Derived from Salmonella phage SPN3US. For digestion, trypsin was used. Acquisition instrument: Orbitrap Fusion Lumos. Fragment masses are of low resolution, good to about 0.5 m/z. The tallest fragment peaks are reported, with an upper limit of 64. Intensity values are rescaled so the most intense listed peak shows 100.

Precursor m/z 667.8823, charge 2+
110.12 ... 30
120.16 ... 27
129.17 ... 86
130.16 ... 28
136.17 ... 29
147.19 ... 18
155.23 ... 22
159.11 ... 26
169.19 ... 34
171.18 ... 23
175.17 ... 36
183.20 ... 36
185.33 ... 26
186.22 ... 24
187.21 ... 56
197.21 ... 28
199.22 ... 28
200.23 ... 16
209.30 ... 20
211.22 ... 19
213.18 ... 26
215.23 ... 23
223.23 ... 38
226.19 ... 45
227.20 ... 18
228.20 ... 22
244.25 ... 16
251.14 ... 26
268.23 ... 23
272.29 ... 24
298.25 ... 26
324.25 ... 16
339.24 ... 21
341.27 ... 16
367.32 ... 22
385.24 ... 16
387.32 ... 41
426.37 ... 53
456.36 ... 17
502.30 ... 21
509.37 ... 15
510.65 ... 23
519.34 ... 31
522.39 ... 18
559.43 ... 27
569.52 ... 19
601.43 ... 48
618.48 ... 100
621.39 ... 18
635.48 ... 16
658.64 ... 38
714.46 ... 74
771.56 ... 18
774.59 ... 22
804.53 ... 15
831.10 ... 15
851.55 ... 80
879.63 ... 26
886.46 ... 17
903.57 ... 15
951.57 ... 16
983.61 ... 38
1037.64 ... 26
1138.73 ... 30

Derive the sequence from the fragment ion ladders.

The precursor at m/z 667.8823, charge 2+, has a neutral mass of 1333.750 Da.

y ions read from the C-terminal end; the starting point is water plus a proton (19.018):
y1 175.17: +156.15 = R
y3 387.32: +212.15 = a gap (could be D + P, or L/I + V, in either order)
y4 502.30: +114.98 = D
y5 601.43: +99.13 = V
y6 714.46: +113.03 = L/I
y7 851.55: +137.09 = H
y8 1037.64: +186.09 = W
y9 1138.73: +101.09 = T
From: last y ion; to: whole peptide (MH+); difference: 196.03 = a gap (could be P + V, in either order)

Start at 1.007 (a proton) and follow the b series from the N-terminus:
b2 197.21: +196.20 = a gap (could be P + V, in either order)
b3 298.25: +101.04 = T
b5 621.39: +323.14 = a gap (could be C(+57.02) + Y, or H + W, in either order)

What the steps support is [196.20 Da]TWHLVD[212.15 Da]R; they leave the rest open. L stands for leucine or isoleucine, which have the same mass.

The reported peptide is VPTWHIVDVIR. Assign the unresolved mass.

VP weighs 196.121, for the gap of 196.20.
VI weighs 212.152, for the gap of 212.15.
The whole peptide comes to 1333.751 Da, against 1333.750 measured.

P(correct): 99%
Peak identities: H immonium at 110.12, W immonium at 159.11, a2 at 169.19, y1 at 175.17, b2 at 197.21, b3 at 298.25, y3 at 387.32, y7(2+) at 426.37, a4 at 456.36, y4 at 502.30, y8(2+) at 519.34, y5 at 601.43, y10(2+) at 618.48, b5 at 621.39, p-H2O(2+) at 658.64, y6 at 714.46, y7 at 851.55, y8 at 1037.64, y9 at 1138.73